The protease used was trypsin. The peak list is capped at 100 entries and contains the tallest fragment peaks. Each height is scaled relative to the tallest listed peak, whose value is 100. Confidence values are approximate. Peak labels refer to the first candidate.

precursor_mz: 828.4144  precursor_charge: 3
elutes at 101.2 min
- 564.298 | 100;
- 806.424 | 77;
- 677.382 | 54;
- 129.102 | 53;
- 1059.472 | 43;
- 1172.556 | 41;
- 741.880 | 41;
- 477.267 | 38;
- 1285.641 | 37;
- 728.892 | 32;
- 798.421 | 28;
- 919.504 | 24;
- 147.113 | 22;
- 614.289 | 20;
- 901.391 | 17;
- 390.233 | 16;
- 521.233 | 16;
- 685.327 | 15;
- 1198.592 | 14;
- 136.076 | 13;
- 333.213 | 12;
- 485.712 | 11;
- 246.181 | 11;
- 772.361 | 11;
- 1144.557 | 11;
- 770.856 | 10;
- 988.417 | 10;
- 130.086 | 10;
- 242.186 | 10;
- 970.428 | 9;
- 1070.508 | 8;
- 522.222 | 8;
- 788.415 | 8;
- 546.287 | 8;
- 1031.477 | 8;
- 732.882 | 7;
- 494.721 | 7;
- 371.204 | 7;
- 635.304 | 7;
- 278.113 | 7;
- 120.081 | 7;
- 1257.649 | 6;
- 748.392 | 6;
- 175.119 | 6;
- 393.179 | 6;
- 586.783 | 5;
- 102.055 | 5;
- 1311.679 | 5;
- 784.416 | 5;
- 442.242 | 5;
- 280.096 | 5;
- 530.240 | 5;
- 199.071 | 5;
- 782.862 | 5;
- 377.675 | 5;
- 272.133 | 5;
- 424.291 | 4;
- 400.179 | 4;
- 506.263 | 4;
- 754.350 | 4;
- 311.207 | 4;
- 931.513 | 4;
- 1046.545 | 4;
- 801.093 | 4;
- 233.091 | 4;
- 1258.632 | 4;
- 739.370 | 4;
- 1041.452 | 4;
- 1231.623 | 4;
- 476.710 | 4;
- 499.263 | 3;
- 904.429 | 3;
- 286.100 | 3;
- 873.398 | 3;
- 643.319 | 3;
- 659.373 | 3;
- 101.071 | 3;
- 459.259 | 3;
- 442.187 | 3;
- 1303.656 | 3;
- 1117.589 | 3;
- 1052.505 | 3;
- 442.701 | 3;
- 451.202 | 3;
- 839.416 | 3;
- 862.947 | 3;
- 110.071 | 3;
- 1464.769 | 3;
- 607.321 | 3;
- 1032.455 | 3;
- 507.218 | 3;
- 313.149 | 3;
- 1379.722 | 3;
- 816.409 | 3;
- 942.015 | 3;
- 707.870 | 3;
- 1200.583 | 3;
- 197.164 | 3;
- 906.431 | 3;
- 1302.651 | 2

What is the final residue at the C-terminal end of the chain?
Lysine (K).

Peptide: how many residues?
A total of 24 residues.

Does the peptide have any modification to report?
The answer is yes: trioxidation on C15.

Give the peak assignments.
  102.055 Imm-E
  129.102 y1-H2O
  130.086 y1-NH3
  147.113 y1
  242.186 internal LK
  246.181 y2
  272.133 b2
  280.096 internal KC[+47.9847]
  333.213 y3
  371.204 b3
  377.675 b8-H2O++
  390.233 y4
  393.179 internal LKC[+47.9847]
  442.242 b4
  451.202 b9++
  459.259 y5-H2O
  477.267 y5
  485.712 b10-H2O++
  494.721 b10++
  499.263 b5
  506.263 internal LLKC[+47.9847]
  521.233 b11-H2O++
  522.222 internal KC[+47.9847]IE
  530.240 b11++
  546.287 y6-H2O
  564.298 y6
  586.783 b12++
  614.289 b6
  643.319 b13++
  659.373 y7-H2O
  677.382 y7
  685.327 b7
  748.392 y14++
  754.350 b8-H2O
  772.361 b8
  782.862 b15++
  788.415 y8-H2O
  806.424 y8
  839.416 b16++
  901.391 b9
  919.504 y9
  970.428 b10-H2O
  988.417 b10
  1031.477 a11
  1041.452 b11-H2O
  1052.505 y10-H2O
  1059.472 b11
  1070.508 y10
  1144.557 a12
  1172.556 b12
  1198.592 y11
  1257.649 a13
  1285.641 b13
  1311.679 y12

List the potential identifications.
- RDVAGDASESALLKC[+47.9847]IELSSGSVK (very likely, 90%)